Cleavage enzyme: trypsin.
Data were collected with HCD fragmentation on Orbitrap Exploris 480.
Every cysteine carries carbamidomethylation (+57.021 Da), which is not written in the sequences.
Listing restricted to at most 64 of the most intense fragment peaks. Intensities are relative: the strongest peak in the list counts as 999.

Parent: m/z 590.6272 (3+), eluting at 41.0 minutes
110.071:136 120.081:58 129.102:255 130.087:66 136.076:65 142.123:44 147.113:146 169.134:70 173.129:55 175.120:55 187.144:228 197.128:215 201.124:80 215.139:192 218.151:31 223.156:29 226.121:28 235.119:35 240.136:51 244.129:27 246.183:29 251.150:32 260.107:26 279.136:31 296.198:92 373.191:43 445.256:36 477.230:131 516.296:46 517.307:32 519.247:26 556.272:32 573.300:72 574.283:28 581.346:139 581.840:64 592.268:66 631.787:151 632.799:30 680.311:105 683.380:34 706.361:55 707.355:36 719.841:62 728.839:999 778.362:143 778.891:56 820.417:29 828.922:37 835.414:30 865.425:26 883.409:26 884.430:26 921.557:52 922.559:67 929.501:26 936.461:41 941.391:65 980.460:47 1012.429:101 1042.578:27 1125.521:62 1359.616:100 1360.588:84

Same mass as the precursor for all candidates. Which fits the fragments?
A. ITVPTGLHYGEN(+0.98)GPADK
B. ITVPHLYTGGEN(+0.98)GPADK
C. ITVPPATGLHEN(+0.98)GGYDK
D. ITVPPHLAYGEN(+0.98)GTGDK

Option D.

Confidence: 98%
Annotated peaks: 110.07 = imm H; 129.10 = y1-H2O; 130.09 = y1-NH3; 136.08 = imm Y; 147.11 = y1; 173.13 = int(TV-CO); 187.14 = a2; 197.13 = b2-H2O; 201.12 = int(TV); 215.14 = b2; 223.16 = int(HL-CO); 235.12 = int(PH); 244.13 = y2-H2O; 251.15 = int(HL); 296.20 = b3-H2O; 445.26 = int(PPHL); 477.23 = y5; 516.30 = b10-H2O++; 592.27 = y6; 631.79 = y12++; 680.31 = y13++; 719.84 = y14-H2O++; 728.84 = y14++; 778.36 = y15++; 941.39 = y9; 1012.43 = y10; 1125.52 = y11; 1359.62 = y13